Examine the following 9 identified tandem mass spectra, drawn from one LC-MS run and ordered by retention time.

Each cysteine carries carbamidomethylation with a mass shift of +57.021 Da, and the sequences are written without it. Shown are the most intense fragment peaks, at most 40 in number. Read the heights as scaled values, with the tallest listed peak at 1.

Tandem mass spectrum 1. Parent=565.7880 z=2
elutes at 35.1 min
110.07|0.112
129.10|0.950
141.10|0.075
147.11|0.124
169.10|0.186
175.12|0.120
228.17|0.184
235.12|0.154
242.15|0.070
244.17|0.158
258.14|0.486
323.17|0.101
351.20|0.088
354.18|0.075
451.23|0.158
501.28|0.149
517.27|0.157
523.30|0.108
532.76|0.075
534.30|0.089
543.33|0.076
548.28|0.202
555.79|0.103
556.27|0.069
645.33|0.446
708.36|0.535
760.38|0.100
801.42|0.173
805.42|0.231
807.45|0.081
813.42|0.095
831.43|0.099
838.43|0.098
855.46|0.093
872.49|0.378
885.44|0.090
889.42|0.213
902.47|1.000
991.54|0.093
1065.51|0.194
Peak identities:
y1: 147.11
y7: 760.38
y8: 889.42
b2: 242.15
b5: 556.27
y1-H2O: 129.10
Plausible peptides: {"LQEGQGEELK": 0.90}
Mass error: -0.1 ppm; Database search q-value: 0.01; Protein match: DUF4455 domain-containing protein (g.21464, A0A1B6FAX5); Location: 351-360; Residues whose order the peaks leave open: L1-Q2, G4-Q5, G6-L9

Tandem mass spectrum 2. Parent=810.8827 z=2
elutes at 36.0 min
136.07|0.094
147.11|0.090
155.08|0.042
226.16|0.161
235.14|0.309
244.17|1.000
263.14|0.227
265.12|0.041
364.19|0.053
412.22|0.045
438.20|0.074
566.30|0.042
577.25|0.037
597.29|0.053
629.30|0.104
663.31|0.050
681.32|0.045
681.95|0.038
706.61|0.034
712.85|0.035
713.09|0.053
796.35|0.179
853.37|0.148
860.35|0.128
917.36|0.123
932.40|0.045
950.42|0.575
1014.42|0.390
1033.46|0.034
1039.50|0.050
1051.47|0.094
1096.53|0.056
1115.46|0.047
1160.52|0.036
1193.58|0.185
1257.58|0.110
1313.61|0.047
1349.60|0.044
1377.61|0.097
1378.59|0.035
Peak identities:
y1: 147.11
y2: 244.17
y11: 1160.52
y12: 1257.58
y12^2: 629.30
b2: 263.14
b3: 364.19
b13: 1377.61
y2-H2O: 226.16
y4-H2O: 412.22
y8-NH3: 932.40
y10-CH4SO: 1039.50
y11-CH4SO: 1096.53
y12-CH4SO: 1193.58
y12-CH4SO^2: 597.29
a2: 235.14
a13: 1349.60
int PG: 155.08
int YT: 265.12
int PGPGE: 438.20
int PGPGEK: 566.30
imm. Y: 136.07
Plausible peptides: {"VYTPGPGEKDM(+15.99)ADPK": 0.90}
Mass error: +0.4 ppm; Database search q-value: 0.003; Residues whose order the peaks leave open: V1-Y2, G5-D13

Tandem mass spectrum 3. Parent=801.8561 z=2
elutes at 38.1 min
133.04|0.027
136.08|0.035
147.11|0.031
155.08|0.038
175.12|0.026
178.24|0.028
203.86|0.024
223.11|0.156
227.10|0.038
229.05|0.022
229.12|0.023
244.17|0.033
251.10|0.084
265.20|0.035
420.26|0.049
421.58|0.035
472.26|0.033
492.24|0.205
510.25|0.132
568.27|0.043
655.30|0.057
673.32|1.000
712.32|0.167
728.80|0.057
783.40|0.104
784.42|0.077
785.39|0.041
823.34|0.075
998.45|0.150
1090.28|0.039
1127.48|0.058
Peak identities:
y1: 147.11
y6: 568.27
y7: 655.30
y8: 712.32
y11: 998.45
b2: 251.10
a2: 223.11
imm. Y: 136.08
Plausible peptides: {"SYAGPESAQGSGGGYSK": 0.90}
Mass error: +1.2 ppm; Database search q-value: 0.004; Residues whose order the peaks leave open: S1-Y2, A3-E6, S7-Q9, G12-S16

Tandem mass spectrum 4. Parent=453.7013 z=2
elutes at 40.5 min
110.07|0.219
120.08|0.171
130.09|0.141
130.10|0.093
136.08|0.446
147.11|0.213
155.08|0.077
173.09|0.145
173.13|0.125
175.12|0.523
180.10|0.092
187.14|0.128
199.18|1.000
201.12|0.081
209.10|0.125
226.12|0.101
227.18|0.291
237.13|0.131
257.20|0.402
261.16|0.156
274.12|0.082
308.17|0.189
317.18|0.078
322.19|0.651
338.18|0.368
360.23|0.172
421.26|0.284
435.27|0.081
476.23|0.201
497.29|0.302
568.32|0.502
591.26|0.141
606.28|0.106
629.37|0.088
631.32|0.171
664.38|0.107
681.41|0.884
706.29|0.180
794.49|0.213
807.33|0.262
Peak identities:
y1: 175.12
y3: 476.23
y4: 591.26
y5: 706.29
y6: 807.33
b2: 201.12
a2: 173.13
Plausible peptides: {"VTDDWDR": 0.99}
Mass error: +0.2 ppm; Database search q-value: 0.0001; Residues whose order the peaks leave open: W5-D6
Apparently also in the isolation window: IIIAHVNK/2 at m/z 454.29, with y1 147.11, b2 227.18, y2 261.16, y3 360.23, y4 497.29, y5 568.32, y6 681.41, y7 794.49

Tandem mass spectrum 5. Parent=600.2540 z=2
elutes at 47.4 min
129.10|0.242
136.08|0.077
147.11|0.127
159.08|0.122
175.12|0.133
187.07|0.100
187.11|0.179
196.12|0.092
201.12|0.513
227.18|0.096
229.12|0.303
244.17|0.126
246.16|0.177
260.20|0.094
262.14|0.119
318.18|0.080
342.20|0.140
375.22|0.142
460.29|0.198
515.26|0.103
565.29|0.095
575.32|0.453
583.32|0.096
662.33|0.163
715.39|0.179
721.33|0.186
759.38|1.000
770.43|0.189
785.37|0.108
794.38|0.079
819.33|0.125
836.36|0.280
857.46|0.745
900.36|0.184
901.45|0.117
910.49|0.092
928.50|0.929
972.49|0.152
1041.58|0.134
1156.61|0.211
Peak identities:
y1: 175.12
y2: 246.16
y7: 900.36
b2: 187.07
y6-CH4SO: 721.33
y7-CH4SO: 836.36
a2: 159.08
imm. Y: 136.08
Plausible peptides: {"DALDNM(+15.99)YDAR": 0.90}
Mass error: +0.8 ppm; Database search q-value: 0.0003; Protein match: Dynein heavy chain AAA lid domain-containing protein (g.40551, A0A1B6G9M4); Location: 248-257; Residues whose order the peaks leave open: D1-A2, D4-D8

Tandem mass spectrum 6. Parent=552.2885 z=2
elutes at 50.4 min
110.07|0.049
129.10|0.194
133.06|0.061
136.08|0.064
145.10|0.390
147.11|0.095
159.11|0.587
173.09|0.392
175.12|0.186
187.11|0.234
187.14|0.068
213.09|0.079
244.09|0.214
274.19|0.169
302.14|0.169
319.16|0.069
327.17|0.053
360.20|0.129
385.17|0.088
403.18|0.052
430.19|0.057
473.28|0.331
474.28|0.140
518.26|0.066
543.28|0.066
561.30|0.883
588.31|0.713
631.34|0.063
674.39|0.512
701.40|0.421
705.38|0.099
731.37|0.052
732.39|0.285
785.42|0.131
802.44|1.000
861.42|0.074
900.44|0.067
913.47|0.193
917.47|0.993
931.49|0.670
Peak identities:
y1: 175.12
y3: 360.20
y4: 473.28
y5: 588.31
y6: 701.40
y7: 802.44
y8: 931.49
b2: 173.09
b3: 302.14
b4: 403.18
y7-NH3: 785.42
y8-H2O: 913.47
b4-H2O: 385.17
a2: 145.10
prec-H2O^2: 543.28
Plausible peptides: {"TAETIDLANR": 0.99}
Mass error: +0.5 ppm; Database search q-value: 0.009; Protein match: Dynein heavy chain coiled coil stalk domain-containing protein (g.22161, A0A1B6F861); Location: 247-256; Residues whose order the peaks leave open: T1-A2, A8-N9

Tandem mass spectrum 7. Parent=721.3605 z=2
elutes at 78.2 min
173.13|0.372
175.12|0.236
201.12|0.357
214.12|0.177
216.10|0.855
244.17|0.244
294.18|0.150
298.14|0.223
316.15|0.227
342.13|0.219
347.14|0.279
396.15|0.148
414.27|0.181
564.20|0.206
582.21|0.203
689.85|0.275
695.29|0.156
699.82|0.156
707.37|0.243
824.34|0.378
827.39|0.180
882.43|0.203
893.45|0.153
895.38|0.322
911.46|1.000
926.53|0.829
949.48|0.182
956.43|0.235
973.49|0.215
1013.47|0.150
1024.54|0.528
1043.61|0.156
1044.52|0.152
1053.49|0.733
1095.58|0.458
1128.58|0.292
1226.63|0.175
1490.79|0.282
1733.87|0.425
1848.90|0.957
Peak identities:
y2: 244.17
y6: 707.37
y8: 911.46
y9: 1024.54
y10: 1095.58
y11: 1226.63
b2: 216.10
b3: 347.14
y8-H2O: 893.45
Plausible peptides: {"TNMALGFAQYTPK": 0.99}
Mass error: -0.5 ppm; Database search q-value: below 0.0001; Protein match: AAA+ ATPase domain-containing protein (g.17289, A0A1B6F8D8); Location: 623-635; Residues whose order the peaks leave open: T1-N2, G6-F7, A8-T11, P12-K13

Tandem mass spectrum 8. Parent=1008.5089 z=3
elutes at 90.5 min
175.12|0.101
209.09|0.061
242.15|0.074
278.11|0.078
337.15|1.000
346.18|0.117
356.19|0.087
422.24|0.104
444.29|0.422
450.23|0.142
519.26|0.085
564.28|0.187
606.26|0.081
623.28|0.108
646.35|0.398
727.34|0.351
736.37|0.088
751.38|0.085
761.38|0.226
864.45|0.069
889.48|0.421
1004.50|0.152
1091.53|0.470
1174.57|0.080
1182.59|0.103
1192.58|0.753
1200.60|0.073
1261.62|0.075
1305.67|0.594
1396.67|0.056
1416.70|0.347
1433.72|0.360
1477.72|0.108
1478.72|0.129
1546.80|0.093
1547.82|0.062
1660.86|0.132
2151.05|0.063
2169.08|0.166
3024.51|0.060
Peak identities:
y1: 175.12
y4: 444.29
y6: 646.35
y7: 761.38
y8: 889.48
y9: 1004.50
y10: 1091.53
y11: 1192.58
y12: 1305.67
y13: 1433.72
y14: 1546.80
y15: 1660.86
y19: 2169.08
b2: 209.09
b3: 337.15
b4: 450.23
b5: 564.28
b6: 727.34
b10: 1200.60
b12: 1477.72
y11-H2O: 1174.57
y13-NH3: 1416.70
b10-H2O: 1182.59
a4: 422.24
int QL: 242.15
int NY: 278.11
int PFT: 346.18
int QLN: 356.19
int QLNY: 519.26
int PFTYN: 623.28
int PFTYNI: 736.37
b12+i: 1478.72
Plausible peptides: {"(-17.03)-QPQLNYKPFTYNIQLTSDKDSDAVVR": 0.99}
Mass error: +0.4 ppm; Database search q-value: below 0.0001; Protein match: Hemocyanin C-terminal domain-containing protein (g.40487, A0A1B6GPL6); Location: 28-53; Residues whose order the peaks leave open: Q1-P2, P8-T10, S21-D22, A23-V25

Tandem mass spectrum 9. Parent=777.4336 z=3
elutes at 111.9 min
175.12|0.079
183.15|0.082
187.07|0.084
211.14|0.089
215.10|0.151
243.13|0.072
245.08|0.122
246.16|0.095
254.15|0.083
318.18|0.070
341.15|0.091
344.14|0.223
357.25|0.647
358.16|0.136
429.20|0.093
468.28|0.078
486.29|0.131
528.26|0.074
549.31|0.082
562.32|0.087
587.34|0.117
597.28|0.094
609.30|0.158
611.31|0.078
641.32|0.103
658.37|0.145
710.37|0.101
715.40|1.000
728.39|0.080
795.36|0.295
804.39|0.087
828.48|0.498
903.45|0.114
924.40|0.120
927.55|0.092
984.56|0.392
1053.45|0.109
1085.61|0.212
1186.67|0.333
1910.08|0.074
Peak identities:
y3: 357.25
y4: 486.29
y5: 587.34
y6: 658.37
y7: 715.40
y8: 828.48
y9: 927.55
y10: 984.56
y11: 1085.61
y12: 1186.67
b2: 215.10
b3: 344.14
b5: 528.26
y4-H2O: 468.28
b7-H2O: 710.37
int PL-CO: 183.15
int PL: 211.14
int EL: 243.13
int DE: 245.08
int DEL: 358.16
int DELA: 429.20
Plausible peptides: {"VDELASLLGFVTTGVLGATEPLK": 0.99}
Mass error: +0.4 ppm; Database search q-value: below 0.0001; Protein match: Uncharacterized protein (g.16097, A0A1B6G5A7); Location: 232-254; Residues whose order the peaks leave open: V1-D2, L4-A5, S6-V11, P21-K23
Apparently also in the isolation window: AFVHWYVGEGMEEGEFSEAR/3 at m/z 777.34, with y1 175.12, y2 246.16, b3 318.18, y5 609.30, b5 641.32, y7 795.36, b7 903.45, y8 924.40, y9 1053.45

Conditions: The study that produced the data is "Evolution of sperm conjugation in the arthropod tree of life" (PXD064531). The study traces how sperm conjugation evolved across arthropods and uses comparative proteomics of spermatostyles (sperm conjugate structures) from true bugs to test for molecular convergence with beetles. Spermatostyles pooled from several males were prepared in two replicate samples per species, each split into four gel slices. Recorded for this sample: organism: Cuerna striata; material: spermatostyles (pooled from several males); extract: SDS-PAGE gel slice, in-gel tryptic digest; fraction: gel slice 2. Digestion protease: trypsin. Which instrument? Orbitrap Fusion Lumos.